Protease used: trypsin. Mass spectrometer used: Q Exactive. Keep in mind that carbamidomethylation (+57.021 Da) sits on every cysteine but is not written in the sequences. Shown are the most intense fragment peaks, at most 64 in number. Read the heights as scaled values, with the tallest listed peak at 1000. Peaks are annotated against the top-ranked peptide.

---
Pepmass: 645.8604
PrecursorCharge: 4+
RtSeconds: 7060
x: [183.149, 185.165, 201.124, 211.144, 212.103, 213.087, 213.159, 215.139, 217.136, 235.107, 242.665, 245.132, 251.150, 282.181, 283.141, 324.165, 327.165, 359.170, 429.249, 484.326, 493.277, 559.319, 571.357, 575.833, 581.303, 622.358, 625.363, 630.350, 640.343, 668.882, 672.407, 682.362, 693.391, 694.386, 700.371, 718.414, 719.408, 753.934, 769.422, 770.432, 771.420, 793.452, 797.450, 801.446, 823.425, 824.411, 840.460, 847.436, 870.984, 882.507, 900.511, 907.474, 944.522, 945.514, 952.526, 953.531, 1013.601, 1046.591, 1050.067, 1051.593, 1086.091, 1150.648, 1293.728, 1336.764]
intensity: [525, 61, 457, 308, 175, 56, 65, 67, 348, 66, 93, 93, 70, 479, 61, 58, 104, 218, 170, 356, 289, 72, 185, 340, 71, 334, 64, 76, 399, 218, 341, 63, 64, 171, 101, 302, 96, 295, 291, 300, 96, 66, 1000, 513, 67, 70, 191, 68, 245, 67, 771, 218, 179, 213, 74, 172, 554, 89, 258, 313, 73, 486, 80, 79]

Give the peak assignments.
484.326  y4
242.665  y4++
571.357  y5 +S
672.407  y6 +T
801.446  y7 +E
900.511  y8 +V
1013.601  y9 +L
1150.648  y10 +H
575.833  y10++
625.363  y11++ +V
1336.764  y12 +S
668.882  y12++
718.414  y13++ +V
753.934  y14++ +A
797.450  y15++ +S
870.984  y16++ +F
944.522  y17++ +F
1050.067  y19++ +PN
700.371  y19+++
201.124  b2 +VT
693.391  b7
840.460  b8 +F
882.507  y8-H2O
823.425  b8-NH3
183.149  internal PI-CO
185.165  internal LV-CO
211.144  internal PI
212.103  internal PN
213.159  internal LV
235.107  internal FS
251.150  internal HL
282.181  internal PIA
283.141  internal APN
324.165  internal SVH
359.170  internal PNF
493.277  internal PIAPN
640.343  internal PIAPNF

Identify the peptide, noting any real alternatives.
VTPIAPNFFSAVSVHLVETSPVLR
Reliability: high